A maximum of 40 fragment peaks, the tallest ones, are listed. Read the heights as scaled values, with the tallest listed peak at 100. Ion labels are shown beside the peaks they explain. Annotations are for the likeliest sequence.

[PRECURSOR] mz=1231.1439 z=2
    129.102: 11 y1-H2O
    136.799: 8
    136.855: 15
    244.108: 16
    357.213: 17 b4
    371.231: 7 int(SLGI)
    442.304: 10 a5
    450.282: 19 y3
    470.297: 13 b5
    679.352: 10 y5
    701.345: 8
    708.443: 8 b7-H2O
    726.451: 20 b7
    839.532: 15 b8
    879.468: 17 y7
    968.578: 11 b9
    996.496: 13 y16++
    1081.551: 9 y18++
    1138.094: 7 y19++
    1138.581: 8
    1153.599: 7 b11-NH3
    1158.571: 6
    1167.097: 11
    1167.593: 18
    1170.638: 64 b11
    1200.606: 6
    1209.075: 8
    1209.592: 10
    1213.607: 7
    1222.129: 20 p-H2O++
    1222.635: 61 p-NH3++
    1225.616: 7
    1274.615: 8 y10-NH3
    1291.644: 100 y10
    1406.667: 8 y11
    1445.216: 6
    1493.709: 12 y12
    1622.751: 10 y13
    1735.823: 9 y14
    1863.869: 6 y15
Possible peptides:
  VSLGIKQLESDPWESINDRFK - confident, 99%
PTMs: none
Error: +3.4 ppm
Share of listed intensity explained: 79%
Bond coverage: 13 of 20
Source protein: 30S ribosomal protein S1 (Amuc_0247, B2UME1)
Residues: 423-443
Organism: Akkermansia muciniphila
Precursor neutral mass: 2460.273 Da

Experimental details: Sample origin: Akkermansia muciniphila ATCC BAA-835. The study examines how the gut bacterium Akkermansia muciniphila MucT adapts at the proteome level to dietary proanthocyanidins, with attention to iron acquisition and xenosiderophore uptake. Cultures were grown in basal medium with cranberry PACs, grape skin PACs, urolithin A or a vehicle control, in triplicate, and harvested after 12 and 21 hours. Experimental condition: strain: MucT (ATCC BAA-835); material: cells; medium: basal medium; treatment: vehicle control; time: 12 h. The digesting enzyme was trypsin. Note that the data were acquired on Orbitrap Exploris 480 with HCD fragmentation.